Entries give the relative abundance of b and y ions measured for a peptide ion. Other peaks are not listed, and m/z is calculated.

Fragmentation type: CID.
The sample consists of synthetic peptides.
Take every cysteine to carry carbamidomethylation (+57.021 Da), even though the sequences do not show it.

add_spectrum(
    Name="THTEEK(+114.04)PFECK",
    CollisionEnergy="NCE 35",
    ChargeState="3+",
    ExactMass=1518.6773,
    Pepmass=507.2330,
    peaks=[(239.114,11,"b2"),(307.143,8,"y2"),(340.657,73,"y5(2+)"),(420.696,68,"b6(2+)"),(436.186,9,"y3"),(461.726,17,"y6(2+)"),(469.204,50,"b4"),(526.247,3,"y7(2+)"),(542.757,8,"b8(2+)"),(583.254,13,"y4"),(590.769,2,"y8(2+)"),(598.247,19,"b5"),(607.278,7,"b9(2+)"),(641.293,18,"y9(2+)"),(680.307,100,"y5"),(687.293,4,"b10(2+)"),(709.822,1,"y10(2+)"),(840.385,16,"b6")]
)

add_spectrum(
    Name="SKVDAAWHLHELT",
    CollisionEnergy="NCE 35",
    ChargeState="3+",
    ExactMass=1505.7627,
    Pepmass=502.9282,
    peaks=[(215.618,2,"b4(2+)"),(216.134,6,"b2"),(233.150,4,"y2"),(286.656,6,"b6(2+)"),(315.203,19,"b3"),(375.201,2,"y6(2+)"),(430.230,9,"b4"),(448.225,6,"b8(2+)"),(468.240,4,"y7(2+)"),(539.277,9,"y9(2+)"),(572.304,6,"b6"),(573.296,13,"b10(2+)"),(596.791,11,"y10(2+)"),(612.335,4,"y5"),(637.817,100,"b11(2+)"),(646.325,58,"y11(2+)"),(694.359,40,"b12(2+)"),(710.373,6,"y12(2+)"),(749.394,4,"y6")]
)

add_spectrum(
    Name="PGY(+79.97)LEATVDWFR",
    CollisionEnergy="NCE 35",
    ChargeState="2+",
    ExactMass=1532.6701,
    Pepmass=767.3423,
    peaks=[(322.187,13,"y2"),(398.111,56,"b3"),(412.208,2,"y6(2+)"),(447.727,4,"y7(2+)"),(508.267,100,"y3"),(511.195,44,"b4"),(512.248,14,"y8(2+)"),(568.790,1,"y9(2+)"),(623.294,75,"y4"),(640.238,59,"b5"),(690.305,6,"y10(2+)"),(711.275,49,"b6"),(718.816,15,"y11(2+)"),(722.362,49,"y5"),(812.323,6,"b7"),(823.410,78,"y6"),(894.447,100,"y7"),(911.391,8,"b8"),(1023.489,52,"y8"),(1026.418,51,"b9"),(1136.573,25,"y9"),(1212.497,6,"b10"),(1359.566,4,"b11"),(1379.603,9,"y10"),(1436.625,7,"y11")]
)